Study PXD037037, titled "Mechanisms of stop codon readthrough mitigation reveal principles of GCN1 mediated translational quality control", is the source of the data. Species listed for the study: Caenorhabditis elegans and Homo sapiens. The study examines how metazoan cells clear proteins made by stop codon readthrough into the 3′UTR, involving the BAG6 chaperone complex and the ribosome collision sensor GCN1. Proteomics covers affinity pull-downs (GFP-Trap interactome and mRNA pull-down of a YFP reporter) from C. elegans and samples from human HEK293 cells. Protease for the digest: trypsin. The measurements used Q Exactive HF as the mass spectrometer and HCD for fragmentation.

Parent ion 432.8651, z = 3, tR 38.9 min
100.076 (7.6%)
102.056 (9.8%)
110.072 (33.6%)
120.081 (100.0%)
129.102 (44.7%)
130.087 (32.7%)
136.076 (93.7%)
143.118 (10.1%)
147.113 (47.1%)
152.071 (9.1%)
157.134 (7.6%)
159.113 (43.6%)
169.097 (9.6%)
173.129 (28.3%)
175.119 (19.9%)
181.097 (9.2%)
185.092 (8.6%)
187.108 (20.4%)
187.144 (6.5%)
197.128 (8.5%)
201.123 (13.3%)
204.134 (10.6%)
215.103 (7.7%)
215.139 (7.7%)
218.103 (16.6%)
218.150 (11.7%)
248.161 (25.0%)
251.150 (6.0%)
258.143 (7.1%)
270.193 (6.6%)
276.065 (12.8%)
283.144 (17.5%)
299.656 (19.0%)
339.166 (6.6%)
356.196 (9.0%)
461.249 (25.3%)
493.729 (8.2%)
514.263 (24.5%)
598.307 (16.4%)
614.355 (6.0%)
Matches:
1. FYC(+57.02)DIHGTQR | 0.99
Formula: C56H81N17O17S | Explained intensity: 45% | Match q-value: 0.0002 | Organism: Caenorhabditis elegans | Neutral mass: 1295.573 Da | Order taken from the database: F1-Y2, C3-D4, G7-Q9
Peak annotations: y1 = 175.119, y4 = 461.249, y5 = 598.307, y5^2+ = 299.656, y6^2+ = 356.196, y8^2+ = 493.729, a2 = 283.144, internal IH = 251.150, internal C(+57.02)D = 276.065, immonium H = 110.072, immonium F = 120.081, immonium Y = 136.076